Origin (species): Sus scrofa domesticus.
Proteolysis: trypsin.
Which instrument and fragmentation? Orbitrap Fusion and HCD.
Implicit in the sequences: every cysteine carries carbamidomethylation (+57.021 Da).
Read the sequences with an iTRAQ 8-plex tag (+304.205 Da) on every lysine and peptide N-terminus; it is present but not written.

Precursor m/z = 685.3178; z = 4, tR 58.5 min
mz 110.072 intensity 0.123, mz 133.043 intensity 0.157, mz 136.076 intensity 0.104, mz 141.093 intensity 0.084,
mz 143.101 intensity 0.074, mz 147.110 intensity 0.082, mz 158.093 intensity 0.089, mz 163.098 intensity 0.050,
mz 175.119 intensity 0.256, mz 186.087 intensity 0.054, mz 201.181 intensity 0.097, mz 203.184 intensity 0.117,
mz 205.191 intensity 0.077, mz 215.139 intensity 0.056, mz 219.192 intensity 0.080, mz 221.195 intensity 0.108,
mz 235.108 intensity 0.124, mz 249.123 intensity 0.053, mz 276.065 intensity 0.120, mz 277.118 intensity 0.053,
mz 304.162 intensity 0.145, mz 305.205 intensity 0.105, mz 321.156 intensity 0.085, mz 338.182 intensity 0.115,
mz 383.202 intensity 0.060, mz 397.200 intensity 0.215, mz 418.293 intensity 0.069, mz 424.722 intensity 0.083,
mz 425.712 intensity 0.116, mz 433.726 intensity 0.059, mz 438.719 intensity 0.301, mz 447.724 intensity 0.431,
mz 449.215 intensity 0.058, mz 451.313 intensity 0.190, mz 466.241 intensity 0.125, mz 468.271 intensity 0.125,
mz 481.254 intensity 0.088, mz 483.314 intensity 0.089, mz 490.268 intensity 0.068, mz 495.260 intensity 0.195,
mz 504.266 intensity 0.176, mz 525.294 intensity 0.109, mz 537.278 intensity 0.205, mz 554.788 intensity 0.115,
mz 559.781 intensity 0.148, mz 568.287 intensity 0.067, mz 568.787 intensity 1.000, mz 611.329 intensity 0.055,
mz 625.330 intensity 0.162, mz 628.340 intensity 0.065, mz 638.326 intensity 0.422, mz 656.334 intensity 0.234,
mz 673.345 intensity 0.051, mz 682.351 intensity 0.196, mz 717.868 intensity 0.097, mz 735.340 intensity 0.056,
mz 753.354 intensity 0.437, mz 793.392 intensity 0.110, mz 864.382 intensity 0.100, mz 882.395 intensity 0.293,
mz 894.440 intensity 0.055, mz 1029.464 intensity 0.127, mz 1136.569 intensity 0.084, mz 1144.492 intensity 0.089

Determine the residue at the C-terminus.
Residue: arginine (R).

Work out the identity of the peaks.
110.072 is imm H, 133.043 is imm C(cam), 136.076 is imm Y, 158.093 is y1-NH3, 175.119 is y1, 186.087 is int NA, 215.139 is int TL, 249.123 is int FE-CO, 276.065 is int CD, 277.118 is int FE, 321.156 is y2-NH3, 338.182 is y2, 397.200 is b4(2+), 438.719 is b5-H2O(2+), 447.724 is b5(2+), 449.215 is y3-NH3, 466.241 is y3, 468.271 is b1, 495.260 is b6-H2O(2+), 504.266 is b6(2+), 525.294 is b2, 537.278 is y4, 559.781 is b7-H2O(2+), 568.787 is b7(2+), 625.330 is b8(2+), 628.340 is a3, 638.326 is y5, 656.334 is b3, 673.345 is b9-H2O(2+), 682.351 is b9(2+), 717.868 is b10(2+), 735.340 is y6-H2O, 753.354 is y6, 793.392 is b4, 864.382 is y7-H2O, 882.395 is y7, 894.440 is b5, 1029.464 is y8, 1136.569 is b7, 1144.492 is y9

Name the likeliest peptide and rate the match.
YGMHTLEINACDFEDTAQYR
Certainty: 99%

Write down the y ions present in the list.
y1, y2, y3, y4, y5, y6, y7, y8 and y9.

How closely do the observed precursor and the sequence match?
That is an error of +0.1 ppm, since the calculated m/z is 685.3178.

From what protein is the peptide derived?
Myomesin-1 (MYOM1, A0A480KXA1), residues 300 to 319 (shared; other genes: 2).

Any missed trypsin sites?
Count: 0.